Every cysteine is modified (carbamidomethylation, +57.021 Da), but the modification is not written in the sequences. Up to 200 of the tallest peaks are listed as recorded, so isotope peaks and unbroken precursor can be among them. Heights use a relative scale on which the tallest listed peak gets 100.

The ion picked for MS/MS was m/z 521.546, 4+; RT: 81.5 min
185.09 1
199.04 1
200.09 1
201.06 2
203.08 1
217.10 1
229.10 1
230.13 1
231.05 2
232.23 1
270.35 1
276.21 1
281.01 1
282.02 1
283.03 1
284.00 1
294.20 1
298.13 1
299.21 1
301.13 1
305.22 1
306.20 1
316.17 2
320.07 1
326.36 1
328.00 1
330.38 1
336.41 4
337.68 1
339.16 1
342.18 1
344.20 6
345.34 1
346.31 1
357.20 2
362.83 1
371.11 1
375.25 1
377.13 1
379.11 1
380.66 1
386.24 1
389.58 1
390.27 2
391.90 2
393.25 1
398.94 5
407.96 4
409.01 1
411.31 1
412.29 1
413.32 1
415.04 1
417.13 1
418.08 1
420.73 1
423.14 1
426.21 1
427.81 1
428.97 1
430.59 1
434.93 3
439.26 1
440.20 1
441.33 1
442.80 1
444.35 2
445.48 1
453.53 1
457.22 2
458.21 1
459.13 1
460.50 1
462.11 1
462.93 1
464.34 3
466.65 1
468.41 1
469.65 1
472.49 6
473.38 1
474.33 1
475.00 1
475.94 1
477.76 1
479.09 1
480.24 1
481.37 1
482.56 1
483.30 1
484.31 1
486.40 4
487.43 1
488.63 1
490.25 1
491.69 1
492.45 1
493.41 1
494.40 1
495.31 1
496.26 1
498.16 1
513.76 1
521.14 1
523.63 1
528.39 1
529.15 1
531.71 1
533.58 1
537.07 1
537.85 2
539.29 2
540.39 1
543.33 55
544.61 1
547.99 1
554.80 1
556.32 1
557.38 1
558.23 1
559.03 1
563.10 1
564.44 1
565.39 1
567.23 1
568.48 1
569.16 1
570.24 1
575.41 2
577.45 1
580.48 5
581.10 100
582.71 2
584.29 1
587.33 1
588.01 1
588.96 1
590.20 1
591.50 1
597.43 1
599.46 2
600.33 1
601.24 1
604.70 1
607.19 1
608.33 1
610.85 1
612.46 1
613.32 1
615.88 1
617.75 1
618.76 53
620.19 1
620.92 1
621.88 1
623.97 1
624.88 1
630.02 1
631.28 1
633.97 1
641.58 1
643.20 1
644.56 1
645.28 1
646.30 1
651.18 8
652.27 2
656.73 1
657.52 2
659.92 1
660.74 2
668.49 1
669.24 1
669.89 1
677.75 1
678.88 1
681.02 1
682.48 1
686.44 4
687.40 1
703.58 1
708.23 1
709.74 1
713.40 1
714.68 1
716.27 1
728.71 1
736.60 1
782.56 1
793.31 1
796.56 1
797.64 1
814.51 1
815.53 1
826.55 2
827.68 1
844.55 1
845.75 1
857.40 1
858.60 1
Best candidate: DDILVLLESEREARRLR
Est. probability: 0.99
Other candidates: none in contention
PTMs: none
Formula: C88H155N29O29
Monoisotopic mass: 2082.1546 Da
Intensity explained: 59%
Bonds covered: 6 of 16
Protein: Small ribosomal subunit protein eS28A (rps2801, P0CT79)
Organism: Schizosaccharomyces pombe
Observed mass: 2082.155 Da
Residues whose order the peaks leave open: V5-L6, L7-S9, E10-E12, A13-R17
Fragment ions:
231.05: b(2)
336.41: y(5)(2+)
344.20: b(3)
457.22: b(4)
472.49: y(11)(3+)
543.33: y(8)(2+)
581.10: y(14)(3+)
618.76: y(15)(3+)

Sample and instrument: The origin of the sample is Schizosaccharomyces pombe OY26. The sample: strain: oy26; material: whole cell lysate; extract: in-gel digest with AspN. The enzyme used for digestion was Asp-N. Fragmentation was carried out by CID, with LTQ Orbitrap Elite as the instrument. Fragment tolerance: 0.5 m/z.